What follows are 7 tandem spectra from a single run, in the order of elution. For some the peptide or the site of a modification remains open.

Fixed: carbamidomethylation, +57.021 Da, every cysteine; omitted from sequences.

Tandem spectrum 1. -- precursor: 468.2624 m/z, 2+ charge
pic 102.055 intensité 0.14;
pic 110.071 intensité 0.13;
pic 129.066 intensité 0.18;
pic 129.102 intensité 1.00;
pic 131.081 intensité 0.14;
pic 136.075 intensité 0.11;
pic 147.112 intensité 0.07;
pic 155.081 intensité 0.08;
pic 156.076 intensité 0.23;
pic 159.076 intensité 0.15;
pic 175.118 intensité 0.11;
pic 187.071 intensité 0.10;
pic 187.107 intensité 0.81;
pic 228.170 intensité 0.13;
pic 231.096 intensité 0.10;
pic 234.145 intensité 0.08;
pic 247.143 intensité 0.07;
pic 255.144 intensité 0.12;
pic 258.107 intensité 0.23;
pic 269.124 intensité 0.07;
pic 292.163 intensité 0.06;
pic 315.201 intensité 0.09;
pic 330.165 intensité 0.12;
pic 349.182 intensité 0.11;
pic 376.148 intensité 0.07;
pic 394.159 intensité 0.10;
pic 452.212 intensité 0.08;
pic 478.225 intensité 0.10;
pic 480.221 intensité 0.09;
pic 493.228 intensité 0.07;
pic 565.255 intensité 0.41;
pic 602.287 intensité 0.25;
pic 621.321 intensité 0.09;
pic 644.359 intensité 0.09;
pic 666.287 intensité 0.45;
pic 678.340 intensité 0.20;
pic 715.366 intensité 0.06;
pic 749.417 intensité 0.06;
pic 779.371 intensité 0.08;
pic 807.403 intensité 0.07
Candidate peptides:
  KYTEVKPA | tentative, 40%
Neutral mass: 934.510 Da
Peaks accounted for:
pic 102.055 intensité 0.14 "imm(E)";
pic 110.071 intensité 0.13 "?";
pic 129.066 intensité 0.18 "?";
pic 129.102 intensité 1.00 "?";
pic 131.081 intensité 0.14 "?";
pic 136.075 intensité 0.11 "imm(Y)";
pic 147.112 intensité 0.07 "?";
pic 155.081 intensité 0.08 "?";
pic 156.076 intensité 0.23 "?";
pic 159.076 intensité 0.15 "?";
pic 175.118 intensité 0.11 "?";
pic 187.071 intensité 0.10 "?";
pic 187.107 intensité 0.81 "y2";
pic 228.170 intensité 0.13 "?";
pic 231.096 intensité 0.10 "?";
pic 234.145 intensité 0.08 "?";
pic 247.143 intensité 0.07 "?";
pic 255.144 intensité 0.12 "?";
pic 258.107 intensité 0.23 "?";
pic 269.124 intensité 0.07 "?";
pic 292.163 intensité 0.06 "b2";
pic 315.201 intensité 0.09 "y3";
pic 330.165 intensité 0.12 "?";
pic 349.182 intensité 0.11 "?";
pic 376.148 intensité 0.07 "?";
pic 394.159 intensité 0.10 "?";
pic 452.212 intensité 0.08 "?";
pic 478.225 intensité 0.10 "?";
pic 480.221 intensité 0.09 "?";
pic 493.228 intensité 0.07 "?";
pic 565.255 intensité 0.41 "?";
pic 602.287 intensité 0.25 "?";
pic 621.321 intensité 0.09 "b5";
pic 644.359 intensité 0.09 "y6";
pic 666.287 intensité 0.45 "?";
pic 678.340 intensité 0.20 "?";
pic 715.366 intensité 0.06 "?";
pic 749.417 intensité 0.06 "b6";
pic 779.371 intensité 0.08 "?";
pic 807.403 intensité 0.07 "?"

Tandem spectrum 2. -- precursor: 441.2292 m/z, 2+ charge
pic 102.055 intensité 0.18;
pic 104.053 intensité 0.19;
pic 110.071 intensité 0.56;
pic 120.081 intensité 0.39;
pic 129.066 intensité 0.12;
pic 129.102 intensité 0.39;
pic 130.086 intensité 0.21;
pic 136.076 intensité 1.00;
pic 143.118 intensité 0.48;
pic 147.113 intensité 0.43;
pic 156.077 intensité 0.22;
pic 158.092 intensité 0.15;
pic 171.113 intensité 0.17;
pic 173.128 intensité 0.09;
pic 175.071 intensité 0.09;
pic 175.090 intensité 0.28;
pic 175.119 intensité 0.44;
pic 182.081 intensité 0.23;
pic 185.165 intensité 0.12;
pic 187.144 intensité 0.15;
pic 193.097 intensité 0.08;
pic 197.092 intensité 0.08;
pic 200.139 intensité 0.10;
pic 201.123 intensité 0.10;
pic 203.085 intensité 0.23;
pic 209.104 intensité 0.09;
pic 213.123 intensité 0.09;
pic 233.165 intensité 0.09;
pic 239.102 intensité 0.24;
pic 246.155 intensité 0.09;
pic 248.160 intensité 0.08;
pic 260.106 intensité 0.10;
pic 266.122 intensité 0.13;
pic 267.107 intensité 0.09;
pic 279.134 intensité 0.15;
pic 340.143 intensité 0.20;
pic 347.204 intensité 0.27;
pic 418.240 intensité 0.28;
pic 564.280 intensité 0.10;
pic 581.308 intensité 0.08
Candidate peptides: no reliable match
Neutral mass: 880.444 Da

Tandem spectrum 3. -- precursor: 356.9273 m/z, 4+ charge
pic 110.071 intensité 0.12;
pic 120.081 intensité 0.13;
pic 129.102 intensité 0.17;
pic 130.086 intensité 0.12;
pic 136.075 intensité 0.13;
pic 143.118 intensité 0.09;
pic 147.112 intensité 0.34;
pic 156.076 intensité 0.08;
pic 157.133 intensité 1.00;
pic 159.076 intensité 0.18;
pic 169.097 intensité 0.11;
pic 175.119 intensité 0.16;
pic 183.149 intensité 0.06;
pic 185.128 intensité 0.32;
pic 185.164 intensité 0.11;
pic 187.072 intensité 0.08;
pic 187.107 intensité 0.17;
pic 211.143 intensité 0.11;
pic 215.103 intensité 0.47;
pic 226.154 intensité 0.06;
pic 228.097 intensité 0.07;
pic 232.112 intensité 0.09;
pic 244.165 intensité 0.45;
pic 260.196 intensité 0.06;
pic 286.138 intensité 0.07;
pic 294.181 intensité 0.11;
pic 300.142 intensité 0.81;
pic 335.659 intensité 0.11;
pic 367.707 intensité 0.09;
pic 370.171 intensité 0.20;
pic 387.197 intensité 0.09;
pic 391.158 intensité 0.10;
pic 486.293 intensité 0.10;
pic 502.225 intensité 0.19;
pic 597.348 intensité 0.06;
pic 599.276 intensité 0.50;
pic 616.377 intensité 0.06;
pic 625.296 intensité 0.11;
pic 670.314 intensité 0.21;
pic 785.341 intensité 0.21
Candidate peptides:
  CVSCAIHSHVVR | tentative, 60%
Neutral mass: 1423.680 Da
Peaks accounted for:
pic 110.071 intensité 0.12 "imm(H)";
pic 120.081 intensité 0.13 "?";
pic 129.102 intensité 0.17 "?";
pic 130.086 intensité 0.12 "?";
pic 136.075 intensité 0.13 "?";
pic 143.118 intensité 0.09 "?";
pic 147.112 intensité 0.34 "?";
pic 156.076 intensité 0.08 "?";
pic 157.133 intensité 1.00 "?";
pic 159.076 intensité 0.18 "?";
pic 169.097 intensité 0.11 "?";
pic 175.119 intensité 0.16 "y1";
pic 183.149 intensité 0.06 "?";
pic 185.128 intensité 0.32 "?";
pic 185.164 intensité 0.11 "?";
pic 187.072 intensité 0.08 "?";
pic 187.107 intensité 0.17 "?";
pic 211.143 intensité 0.11 "?";
pic 215.103 intensité 0.47 "?";
pic 226.154 intensité 0.06 "?";
pic 228.097 intensité 0.07 "?";
pic 232.112 intensité 0.09 "a2";
pic 244.165 intensité 0.45 "?";
pic 260.196 intensité 0.06 "?";
pic 286.138 intensité 0.07 "?";
pic 294.181 intensité 0.11 "?";
pic 300.142 intensité 0.81 "?";
pic 335.659 intensité 0.11 "?";
pic 367.707 intensité 0.09 "y6^2+";
pic 370.171 intensité 0.20 "?";
pic 387.197 intensité 0.09 "?";
pic 391.158 intensité 0.10 "?";
pic 486.293 intensité 0.10 "?";
pic 502.225 intensité 0.19 "?";
pic 597.348 intensité 0.06 "y5";
pic 599.276 intensité 0.50 "?";
pic 616.377 intensité 0.06 "?";
pic 625.296 intensité 0.11 "?";
pic 670.314 intensité 0.21 "?";
pic 785.341 intensité 0.21 "?"

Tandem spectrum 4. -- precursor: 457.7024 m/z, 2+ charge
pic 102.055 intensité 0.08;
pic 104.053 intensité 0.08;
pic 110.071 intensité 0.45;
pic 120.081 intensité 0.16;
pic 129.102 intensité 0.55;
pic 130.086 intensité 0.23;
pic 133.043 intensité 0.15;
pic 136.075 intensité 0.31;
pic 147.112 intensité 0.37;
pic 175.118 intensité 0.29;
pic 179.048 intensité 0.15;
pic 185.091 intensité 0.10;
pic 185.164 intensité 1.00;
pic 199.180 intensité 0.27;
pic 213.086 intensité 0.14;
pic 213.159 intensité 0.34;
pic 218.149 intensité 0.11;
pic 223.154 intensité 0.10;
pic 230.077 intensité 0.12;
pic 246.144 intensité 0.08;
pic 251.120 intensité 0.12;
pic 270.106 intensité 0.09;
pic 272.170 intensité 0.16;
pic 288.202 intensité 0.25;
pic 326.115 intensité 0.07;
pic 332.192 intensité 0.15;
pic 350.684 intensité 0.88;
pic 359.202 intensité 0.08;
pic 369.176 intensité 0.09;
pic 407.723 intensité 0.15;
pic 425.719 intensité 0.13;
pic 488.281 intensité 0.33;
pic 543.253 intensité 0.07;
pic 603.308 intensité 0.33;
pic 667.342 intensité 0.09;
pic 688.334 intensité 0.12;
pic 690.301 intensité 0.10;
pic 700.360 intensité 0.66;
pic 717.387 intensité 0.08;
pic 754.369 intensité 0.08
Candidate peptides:
  CSTYDIR | tentative, 45%
  CSISYER | speculative, 20%
Neutral mass: 913.390 Da
Peaks accounted for (best match):
pic 102.055 intensité 0.08 "?";
pic 104.053 intensité 0.08 "?";
pic 110.071 intensité 0.45 "?";
pic 120.081 intensité 0.16 "?";
pic 129.102 intensité 0.55 "?";
pic 130.086 intensité 0.23 "?";
pic 133.043 intensité 0.15 "a1";
pic 136.075 intensité 0.31 "imm(Y)";
pic 147.112 intensité 0.37 "?";
pic 175.118 intensité 0.29 "y1";
pic 179.048 intensité 0.15 "?";
pic 185.091 intensité 0.10 "?";
pic 185.164 intensité 1.00 "?";
pic 199.180 intensité 0.27 "?";
pic 213.086 intensité 0.14 "?";
pic 213.159 intensité 0.34 "?";
pic 218.149 intensité 0.11 "?";
pic 223.154 intensité 0.10 "?";
pic 230.077 intensité 0.12 "?";
pic 246.144 intensité 0.08 "?";
pic 251.120 intensité 0.12 "?";
pic 270.106 intensité 0.09 "?";
pic 272.170 intensité 0.16 "?";
pic 288.202 intensité 0.25 "y2";
pic 326.115 intensité 0.07 "?";
pic 332.192 intensité 0.15 "?";
pic 350.684 intensité 0.88 "?";
pic 359.202 intensité 0.08 "?";
pic 369.176 intensité 0.09 "y6-17^2+";
pic 407.723 intensité 0.15 "?";
pic 425.719 intensité 0.13 "?";
pic 488.281 intensité 0.33 "?";
pic 543.253 intensité 0.07 "?";
pic 603.308 intensité 0.33 "?";
pic 667.342 intensité 0.09 "y5";
pic 688.334 intensité 0.12 "?";
pic 690.301 intensité 0.10 "?";
pic 700.360 intensité 0.66 "?";
pic 717.387 intensité 0.08 "?";
pic 754.369 intensité 0.08 "y6"

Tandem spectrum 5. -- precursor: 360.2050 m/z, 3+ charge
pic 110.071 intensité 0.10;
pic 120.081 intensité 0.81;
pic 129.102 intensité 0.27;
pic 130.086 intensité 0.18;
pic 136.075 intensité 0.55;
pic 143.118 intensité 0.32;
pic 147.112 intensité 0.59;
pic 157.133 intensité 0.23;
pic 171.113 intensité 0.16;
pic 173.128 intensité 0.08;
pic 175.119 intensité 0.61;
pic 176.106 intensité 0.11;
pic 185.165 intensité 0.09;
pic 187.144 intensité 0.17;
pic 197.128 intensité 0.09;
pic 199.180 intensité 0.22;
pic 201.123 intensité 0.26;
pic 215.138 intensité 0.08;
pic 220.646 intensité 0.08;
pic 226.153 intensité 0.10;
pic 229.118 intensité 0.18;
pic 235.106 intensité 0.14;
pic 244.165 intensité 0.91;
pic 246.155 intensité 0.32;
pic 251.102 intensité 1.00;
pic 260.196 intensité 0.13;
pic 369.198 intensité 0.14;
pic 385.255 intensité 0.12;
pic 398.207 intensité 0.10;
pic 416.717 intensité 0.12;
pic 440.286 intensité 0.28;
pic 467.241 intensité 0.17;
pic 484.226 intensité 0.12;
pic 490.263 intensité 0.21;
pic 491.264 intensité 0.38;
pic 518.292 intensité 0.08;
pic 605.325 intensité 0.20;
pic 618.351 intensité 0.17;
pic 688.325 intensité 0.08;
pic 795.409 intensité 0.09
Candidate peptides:
  VALGSEHPIR | fair, 80%
Neutral mass: 1077.593 Da
Peaks accounted for:
pic 110.071 intensité 0.10 "imm(H)";
pic 120.081 intensité 0.81 "?";
pic 129.102 intensité 0.27 "?";
pic 130.086 intensité 0.18 "?";
pic 136.075 intensité 0.55 "?";
pic 143.118 intensité 0.32 "a2";
pic 147.112 intensité 0.59 "?";
pic 157.133 intensité 0.23 "?";
pic 171.113 intensité 0.16 "b2";
pic 173.128 intensité 0.08 "?";
pic 175.119 intensité 0.61 "y1";
pic 176.106 intensité 0.11 "?";
pic 185.165 intensité 0.09 "?";
pic 187.144 intensité 0.17 "?";
pic 197.128 intensité 0.09 "?";
pic 199.180 intensité 0.22 "?";
pic 201.123 intensité 0.26 "?";
pic 215.138 intensité 0.08 "?";
pic 220.646 intensité 0.08 "?";
pic 226.153 intensité 0.10 "?";
pic 229.118 intensité 0.18 "?";
pic 235.106 intensité 0.14 "?";
pic 244.165 intensité 0.91 "?";
pic 246.155 intensité 0.32 "?";
pic 251.102 intensité 1.00 "?";
pic 260.196 intensité 0.13 "?";
pic 369.198 intensité 0.14 "?";
pic 385.255 intensité 0.12 "y3";
pic 398.207 intensité 0.10 "y7^2+";
pic 416.717 intensité 0.12 "?";
pic 440.286 intensité 0.28 "?";
pic 467.241 intensité 0.17 "?";
pic 484.226 intensité 0.12 "?";
pic 490.263 intensité 0.21 "?";
pic 491.264 intensité 0.38 "?";
pic 518.292 intensité 0.08 "?";
pic 605.325 intensité 0.20 "?";
pic 618.351 intensité 0.17 "?";
pic 688.325 intensité 0.08 "?";
pic 795.409 intensité 0.09 "y7"

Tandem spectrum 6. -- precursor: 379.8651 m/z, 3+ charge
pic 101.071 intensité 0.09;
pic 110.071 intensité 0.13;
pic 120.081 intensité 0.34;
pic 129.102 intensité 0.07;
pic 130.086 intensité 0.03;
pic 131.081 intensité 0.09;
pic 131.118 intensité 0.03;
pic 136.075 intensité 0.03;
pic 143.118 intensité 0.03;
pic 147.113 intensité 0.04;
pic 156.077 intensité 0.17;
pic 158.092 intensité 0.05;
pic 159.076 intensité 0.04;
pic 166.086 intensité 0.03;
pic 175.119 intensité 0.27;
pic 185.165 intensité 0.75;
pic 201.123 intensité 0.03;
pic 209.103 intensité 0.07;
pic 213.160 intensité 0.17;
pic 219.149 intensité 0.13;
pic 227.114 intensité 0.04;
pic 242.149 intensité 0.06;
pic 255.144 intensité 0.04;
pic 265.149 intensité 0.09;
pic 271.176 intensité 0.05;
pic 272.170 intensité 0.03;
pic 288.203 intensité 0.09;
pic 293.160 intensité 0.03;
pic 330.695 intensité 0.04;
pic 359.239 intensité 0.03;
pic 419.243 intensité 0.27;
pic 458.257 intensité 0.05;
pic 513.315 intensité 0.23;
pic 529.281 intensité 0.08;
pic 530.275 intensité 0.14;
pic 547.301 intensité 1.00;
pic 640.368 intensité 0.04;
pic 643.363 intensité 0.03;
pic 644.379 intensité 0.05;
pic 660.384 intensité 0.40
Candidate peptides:
  SAAHFVANLAH | speculative, 30%
Neutral mass: 1136.573 Da
Peaks accounted for:
pic 101.071 intensité 0.09 "?";
pic 110.071 intensité 0.13 "imm(H)";
pic 120.081 intensité 0.34 "imm(F)";
pic 129.102 intensité 0.07 "?";
pic 130.086 intensité 0.03 "?";
pic 131.081 intensité 0.09 "a2";
pic 131.118 intensité 0.03 "?";
pic 136.075 intensité 0.03 "?";
pic 143.118 intensité 0.03 "?";
pic 147.113 intensité 0.04 "?";
pic 156.077 intensité 0.17 "y1";
pic 158.092 intensité 0.05 "?";
pic 159.076 intensité 0.04 "b2";
pic 166.086 intensité 0.03 "?";
pic 175.119 intensité 0.27 "?";
pic 185.165 intensité 0.75 "?";
pic 201.123 intensité 0.03 "?";
pic 209.103 intensité 0.07 "y2-18";
pic 213.160 intensité 0.17 "?";
pic 219.149 intensité 0.13 "?";
pic 227.114 intensité 0.04 "y2";
pic 242.149 intensité 0.06 "?";
pic 255.144 intensité 0.04 "?";
pic 265.149 intensité 0.09 "?";
pic 271.176 intensité 0.05 "?";
pic 272.170 intensité 0.03 "?";
pic 288.203 intensité 0.09 "?";
pic 293.160 intensité 0.03 "?";
pic 330.695 intensité 0.04 "?";
pic 359.239 intensité 0.03 "?";
pic 419.243 intensité 0.27 "?";
pic 458.257 intensité 0.05 "?";
pic 513.315 intensité 0.23 "?";
pic 529.281 intensité 0.08 "?";
pic 530.275 intensité 0.14 "?";
pic 547.301 intensité 1.00 "?";
pic 640.368 intensité 0.04 "?";
pic 643.363 intensité 0.03 "?";
pic 644.379 intensité 0.05 "?";
pic 660.384 intensité 0.40 "?"

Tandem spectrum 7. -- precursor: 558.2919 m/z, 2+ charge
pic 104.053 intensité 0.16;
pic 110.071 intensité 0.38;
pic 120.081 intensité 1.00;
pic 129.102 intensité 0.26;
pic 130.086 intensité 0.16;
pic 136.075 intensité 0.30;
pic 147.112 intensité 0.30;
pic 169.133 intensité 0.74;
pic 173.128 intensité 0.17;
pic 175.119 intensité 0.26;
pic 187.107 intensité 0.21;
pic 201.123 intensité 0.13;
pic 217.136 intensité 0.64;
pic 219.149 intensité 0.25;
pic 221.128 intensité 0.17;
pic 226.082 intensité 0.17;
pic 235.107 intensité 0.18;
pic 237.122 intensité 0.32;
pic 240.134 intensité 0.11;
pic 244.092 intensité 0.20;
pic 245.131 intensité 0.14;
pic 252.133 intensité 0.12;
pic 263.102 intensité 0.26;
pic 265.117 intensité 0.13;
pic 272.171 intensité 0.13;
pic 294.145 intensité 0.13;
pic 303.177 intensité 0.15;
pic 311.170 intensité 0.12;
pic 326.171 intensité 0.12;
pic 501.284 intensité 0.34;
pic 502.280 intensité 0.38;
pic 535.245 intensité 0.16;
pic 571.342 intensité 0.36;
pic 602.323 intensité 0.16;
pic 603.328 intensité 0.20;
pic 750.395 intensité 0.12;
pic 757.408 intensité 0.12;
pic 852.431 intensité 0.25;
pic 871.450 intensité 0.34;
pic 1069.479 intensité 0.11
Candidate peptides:
  LMNGEPDIVK | good, 85%
Calculated monoisotopic mass: 1114.5692 Da
Error: +0.0 ppm
Explained intensity: 26%
Backbone bonds with an ion: 4 of 9
Neutral mass: 1114.569 Da
Peaks accounted for:
pic 104.053 intensité 0.16 "imm(M)";
pic 110.071 intensité 0.38 "?";
pic 120.081 intensité 1.00 "?";
pic 129.102 intensité 0.26 "y1-18";
pic 130.086 intensité 0.16 "y1-17";
pic 136.075 intensité 0.30 "?";
pic 147.112 intensité 0.30 "y1";
pic 169.133 intensité 0.74 "?";
pic 173.128 intensité 0.17 "?";
pic 175.119 intensité 0.26 "?";
pic 187.107 intensité 0.21 "?";
pic 201.123 intensité 0.13 "?";
pic 217.136 intensité 0.64 "a2";
pic 219.149 intensité 0.25 "?";
pic 221.128 intensité 0.17 "?";
pic 226.082 intensité 0.17 "?";
pic 235.107 intensité 0.18 "?";
pic 237.122 intensité 0.32 "?";
pic 240.134 intensité 0.11 "?";
pic 244.092 intensité 0.20 "?";
pic 245.131 intensité 0.14 "b2";
pic 252.133 intensité 0.12 "?";
pic 263.102 intensité 0.26 "?";
pic 265.117 intensité 0.13 "?";
pic 272.171 intensité 0.13 "?";
pic 294.145 intensité 0.13 "?";
pic 303.177 intensité 0.15 "?";
pic 311.170 intensité 0.12 "?";
pic 326.171 intensité 0.12 "int. PDI";
pic 501.284 intensité 0.34 "?";
pic 502.280 intensité 0.38 "?";
pic 535.245 intensité 0.16 "?";
pic 571.342 intensité 0.36 "y5";
pic 602.323 intensité 0.16 "?";
pic 603.328 intensité 0.20 "?";
pic 750.395 intensité 0.12 "?";
pic 757.408 intensité 0.12 "y7";
pic 852.431 intensité 0.25 "?";
pic 871.450 intensité 0.34 "y8";
pic 1069.479 intensité 0.11 "?"

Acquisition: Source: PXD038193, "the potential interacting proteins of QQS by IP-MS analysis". The origin of the sample is Arabidopsis thaliana. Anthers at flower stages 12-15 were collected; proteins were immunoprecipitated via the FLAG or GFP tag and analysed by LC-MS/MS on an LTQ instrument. Experimental condition: material: anthers; time: flower stage 12-15; genotype: QQS overexpression (35S:QQS-GFP); extract: anti-GFP immunoprecipitation. The protein sample was treated with trypsin for digestion. The instrument was LTQ, and the fragmentation method was HCD.